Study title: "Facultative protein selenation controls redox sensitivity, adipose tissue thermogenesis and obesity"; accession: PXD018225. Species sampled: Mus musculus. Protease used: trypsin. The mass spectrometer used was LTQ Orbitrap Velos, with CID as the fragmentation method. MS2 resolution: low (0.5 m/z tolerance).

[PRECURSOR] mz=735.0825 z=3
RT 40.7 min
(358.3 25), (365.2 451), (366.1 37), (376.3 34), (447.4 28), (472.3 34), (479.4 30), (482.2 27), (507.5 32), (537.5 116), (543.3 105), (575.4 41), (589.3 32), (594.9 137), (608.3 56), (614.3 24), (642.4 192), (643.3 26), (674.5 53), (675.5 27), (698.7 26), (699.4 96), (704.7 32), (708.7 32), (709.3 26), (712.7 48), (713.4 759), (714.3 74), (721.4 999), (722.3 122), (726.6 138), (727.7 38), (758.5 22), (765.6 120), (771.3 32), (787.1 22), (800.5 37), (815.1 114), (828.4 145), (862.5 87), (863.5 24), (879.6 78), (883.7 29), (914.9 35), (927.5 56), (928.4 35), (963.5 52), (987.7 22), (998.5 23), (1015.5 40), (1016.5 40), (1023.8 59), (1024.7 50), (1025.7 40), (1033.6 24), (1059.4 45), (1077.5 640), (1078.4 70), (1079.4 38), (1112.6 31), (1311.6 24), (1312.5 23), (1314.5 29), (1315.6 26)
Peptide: [TMT6plex]-EK[TMT6plex]EIDDC[Nethylmaleimide]LVQAK[TMT6plex] [90%]
Modified residues: a TMT 6/10/11-plex tag on the N-terminus, a TMT 6/10/11-plex tag on K2, N-ethylmaleimide on C7 and a TMT 6/10/11-plex tag on K12
Monoisotopic mass: 2202.2175 Da
Precursor mass error: +3.7 ppm
Matched intensity: 16%
Bond coverage: 6 of 11
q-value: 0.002
Protein: Receptor expression-enhancing protein 1 (Reep1, Q8BGH4)
Taxon: Mus musculus
Order taken from the database: E1-D5, C7-L8
Peak identities: 376.3: y1, 447.4: y2, 575.4: y3, 674.5: y4, 1015.5: y6, 537.5: b5++, 594.9: b6++, 765.6: b8++, 815.1: b9++, 358.3: y1-H2O, 699.4: b2-NH3, 828.4: b3-NH3, 675.5: y4 isotope